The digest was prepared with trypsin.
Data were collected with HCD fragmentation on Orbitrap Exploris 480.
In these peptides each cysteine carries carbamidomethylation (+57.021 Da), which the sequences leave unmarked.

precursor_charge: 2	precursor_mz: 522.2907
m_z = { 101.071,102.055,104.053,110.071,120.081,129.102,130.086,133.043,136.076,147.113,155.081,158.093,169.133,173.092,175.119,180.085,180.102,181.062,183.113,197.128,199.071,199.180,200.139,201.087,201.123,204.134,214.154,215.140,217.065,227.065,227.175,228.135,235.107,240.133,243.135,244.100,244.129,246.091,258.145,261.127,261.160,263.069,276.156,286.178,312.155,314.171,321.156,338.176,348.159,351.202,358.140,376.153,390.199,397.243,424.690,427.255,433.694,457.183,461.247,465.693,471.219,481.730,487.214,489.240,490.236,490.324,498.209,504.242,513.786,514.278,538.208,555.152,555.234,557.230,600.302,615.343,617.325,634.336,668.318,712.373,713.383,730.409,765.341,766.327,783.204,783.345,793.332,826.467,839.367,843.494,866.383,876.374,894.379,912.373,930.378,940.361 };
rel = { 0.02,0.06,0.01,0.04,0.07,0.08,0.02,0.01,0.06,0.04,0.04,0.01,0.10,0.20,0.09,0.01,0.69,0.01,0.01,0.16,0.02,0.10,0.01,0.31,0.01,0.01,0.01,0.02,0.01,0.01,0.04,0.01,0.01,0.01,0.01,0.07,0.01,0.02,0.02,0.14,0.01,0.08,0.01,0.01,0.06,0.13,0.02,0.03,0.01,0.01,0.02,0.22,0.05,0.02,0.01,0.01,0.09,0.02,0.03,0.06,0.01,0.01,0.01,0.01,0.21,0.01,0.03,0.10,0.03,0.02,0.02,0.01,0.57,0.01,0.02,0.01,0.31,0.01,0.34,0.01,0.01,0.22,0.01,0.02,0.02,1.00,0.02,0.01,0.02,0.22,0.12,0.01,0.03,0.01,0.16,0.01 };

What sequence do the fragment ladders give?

Taking the precursor at m/z 522.2907 with its charge of 2+, we get a neutral mass of 1042.567 Da.

y fragments, read from the C-terminus, starting with one water and one proton (19.018):
y1 147.113: +128.095 = K
y2 276.156: +129.043 = E
y 390.199: +114.043 = perhaps N, or G + G
y 504.242: +114.043 = N
y 617.325: +113.083 = L/I
y 730.409: +113.084 = L/I
y 843.494: +113.085 = L/I
From the final y ion to the whole peptide (MH+): 200.08 = a gap that fits A + E (order open)

Starting from a proton (1.007), the b series reads from the N-terminus:
b2 201.087: +200.080 = a gap that fits A + E (order open)
b3 314.171: +113.084 = L/I
b4 427.255: +113.084 = L/I

Partial sequence: {200.080}LLLN{114.043}EK. Read L as L or I.

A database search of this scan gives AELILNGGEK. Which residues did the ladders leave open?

The gap of 200.080 is AE, calculated 200.080.
The gap of 114.043 is GG, calculated 114.043.
Whole peptide: calculated 1042.566 Da, measured 1042.567.

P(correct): 99%
Fragment annotation: 617.33 y6 | 201.09 b2 | 843.49 y8 | 730.41 y7 | 173.09 a2 | 314.17 b3 | 504.24 y5 | 129.10 y1-H2O | 102.06 immonium E | 390.20 y4 | 147.11 y1 | 130.09 y1-NH3 | 600.30 y6-NH3 | 258.15 y2-H2O | 427.26 b4 | 713.38 y7-NH3 | 487.21 y5-NH3 | 276.16 y2 | 286.18 a3 | 826.47 y8-NH3
Likely also present: LM[Oxidation]DIGCYR/2 at m/z 522.24, with 175.12 y1 | 261.13 b2 | 376.15 b3 | 489.24 b4 | 555.23 y4 | 668.32 y5 | 783.35 y6 | 930.38 y7